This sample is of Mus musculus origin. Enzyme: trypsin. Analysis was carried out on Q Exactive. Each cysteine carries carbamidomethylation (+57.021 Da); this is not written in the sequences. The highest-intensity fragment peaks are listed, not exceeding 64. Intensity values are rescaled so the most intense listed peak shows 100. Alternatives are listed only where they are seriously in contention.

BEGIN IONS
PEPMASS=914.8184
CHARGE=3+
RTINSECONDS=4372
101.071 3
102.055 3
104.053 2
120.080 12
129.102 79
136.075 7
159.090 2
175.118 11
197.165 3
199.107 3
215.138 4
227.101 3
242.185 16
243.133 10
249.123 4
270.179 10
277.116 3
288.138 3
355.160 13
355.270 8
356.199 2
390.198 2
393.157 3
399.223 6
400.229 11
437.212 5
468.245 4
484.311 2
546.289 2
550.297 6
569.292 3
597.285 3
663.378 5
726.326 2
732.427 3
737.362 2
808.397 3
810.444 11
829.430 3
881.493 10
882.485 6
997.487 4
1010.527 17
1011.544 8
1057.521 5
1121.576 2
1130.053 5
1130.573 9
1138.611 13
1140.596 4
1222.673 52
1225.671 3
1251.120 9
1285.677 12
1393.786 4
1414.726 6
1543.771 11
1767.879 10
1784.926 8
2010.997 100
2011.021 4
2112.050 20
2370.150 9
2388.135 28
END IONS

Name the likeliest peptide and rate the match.
IKIEFTPEQIEEFKEAFLLFDR, probability 99%

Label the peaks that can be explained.
imm(Q) at 101.07, imm(E) at 102.06, imm(F) at 120.08, y1 at 175.12, b2 at 242.19, int. PEQ at 355.16, b3 at 355.27, int. IEF at 390.20, y3 at 437.21, int. PEQI at 468.25, b4 at 484.31, y4 at 550.30, int. PEQIE at 597.29, y5 at 663.38, int. PEQIEE at 726.33, b6 at 732.43, y6 at 810.44, y7 at 881.49, y16-NH3²⁺ at 997.49, y8 at 1010.53, y18²⁺ at 1130.05, y9 at 1138.61, y20²⁺ at 1251.12, y10 at 1285.68, y11 at 1414.73, y12 at 1543.77, y14-NH3 at 1767.88, y14 at 1784.93, y16 at 2011.02, y17 at 2112.05, y19-H2O at 2370.15, y19 at 2388.14